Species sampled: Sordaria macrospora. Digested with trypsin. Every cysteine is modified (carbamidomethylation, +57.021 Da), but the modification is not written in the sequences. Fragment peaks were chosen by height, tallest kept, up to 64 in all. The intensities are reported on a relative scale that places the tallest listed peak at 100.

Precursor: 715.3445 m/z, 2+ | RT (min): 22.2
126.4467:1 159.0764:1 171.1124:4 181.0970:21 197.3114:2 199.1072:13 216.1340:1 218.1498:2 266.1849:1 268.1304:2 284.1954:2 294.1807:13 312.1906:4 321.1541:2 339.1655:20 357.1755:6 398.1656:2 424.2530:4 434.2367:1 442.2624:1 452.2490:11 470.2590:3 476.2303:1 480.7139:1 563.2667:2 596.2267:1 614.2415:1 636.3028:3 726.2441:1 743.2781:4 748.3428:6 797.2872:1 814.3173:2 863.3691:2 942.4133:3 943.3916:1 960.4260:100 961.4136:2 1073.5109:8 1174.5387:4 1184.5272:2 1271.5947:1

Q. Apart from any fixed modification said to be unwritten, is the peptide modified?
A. No reportable modification.

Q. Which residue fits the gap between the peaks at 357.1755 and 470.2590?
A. The gap equals 113.0835 and corresponds to leucine or isoleucine (L/I), which has a residue mass of 113.0841.

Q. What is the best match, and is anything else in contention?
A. ASPTIPDNASEEAK (confidence 99%)

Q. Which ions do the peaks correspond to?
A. 159.0764 (b(2)) | 171.1124 (internal PT-CO) | 181.0970 (internal PT-H2O) | 199.1072 (internal PT) | 218.1498 (y(2)) | 294.1807 (internal PTI-H2O) | 312.1906 (internal PTI) | 339.1655 (b(4)-H2O) | 357.1755 (b(4)) | 398.1656 (internal PDNA) | 442.2624 (a(5)) | 452.2490 (b(5)-H2O) | 470.2590 (b(5)) | 476.2303 (y(4)) | 480.7139 (y(9)++) | 563.2667 (y(5)) | 614.2415 (internal PDNASE) | 636.3028 (y(12)++) | 748.3428 (y(7)) | 863.3691 (y(8)) | 942.4133 (y(9)-H2O) | 943.3916 (y(9)-NH3) | 960.4260 (y(9)) | 1073.5109 (y(10)) | 1174.5387 (y(11)) | 1271.5947 (y(12))

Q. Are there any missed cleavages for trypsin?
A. No missed cleavages.